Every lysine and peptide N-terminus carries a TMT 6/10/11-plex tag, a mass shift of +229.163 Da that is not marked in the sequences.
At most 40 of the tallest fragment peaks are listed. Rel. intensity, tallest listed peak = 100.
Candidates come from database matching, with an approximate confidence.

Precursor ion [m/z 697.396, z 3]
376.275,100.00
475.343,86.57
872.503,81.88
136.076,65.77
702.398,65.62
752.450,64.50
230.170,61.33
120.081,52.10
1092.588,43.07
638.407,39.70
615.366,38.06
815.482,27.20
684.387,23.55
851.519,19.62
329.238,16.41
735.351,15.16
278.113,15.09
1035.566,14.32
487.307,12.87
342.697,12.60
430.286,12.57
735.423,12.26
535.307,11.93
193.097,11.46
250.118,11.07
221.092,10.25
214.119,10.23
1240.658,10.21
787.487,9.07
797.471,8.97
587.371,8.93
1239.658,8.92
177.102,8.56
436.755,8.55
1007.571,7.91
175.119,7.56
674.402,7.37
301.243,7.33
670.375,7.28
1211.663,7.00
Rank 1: VTGQSLGYGFVNYVK
Assignment confidence: very strong, 99%
Other contenders: nothing close
Molecular formula: C92[13C]8H154N20[15N]2O26
Calculated mass: 2089.1614 Da
Share of listed intensity explained: 93%
Cleavages seen: 14 of 14
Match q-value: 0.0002
Protein: RNA-binding protein 9, isoform J (Rbp9, M9PBZ2)
Residues: 146-160
Protein's organism: Drosophila melanogaster
Precursor neutral mass: 2089.166 Da
Order not shown by the fragments: none
Annotated peaks:
immonium F: 120.081
immonium Y: 136.076
int(GY-CO): 193.097
int(VN): 214.119
int(GY): 221.092
intact tag: 230.170
int(NY-CO): 250.118
int(NY): 278.113
a1: 301.243
b1: 329.238
y1: 376.275
b2: 430.286
y2: 475.343
b3: 487.307
a4: 587.371
b4: 615.366
y3: 638.407
a5: 674.402
b5-H2O: 684.387
b5: 702.398
y4-NH3: 735.423
y4: 752.450
a6: 787.487
b6-H2O: 797.471
b6: 815.482
y5: 851.519
b7: 872.503
a8: 1007.571
b8: 1035.566
b9: 1092.588
a10: 1211.663
b10: 1239.658
b10 isotope: 1240.658

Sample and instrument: Sample from Drosophila melanogaster. Sample conditions: run type: fraction series; strain: w1118; material: thorax (skeletal muscle), male; mixed conditions: age 1 week and 8 weeks; fraction: 9. The proteins underwent trypsin digestion. Instrument: Orbitrap Fusion, HCD.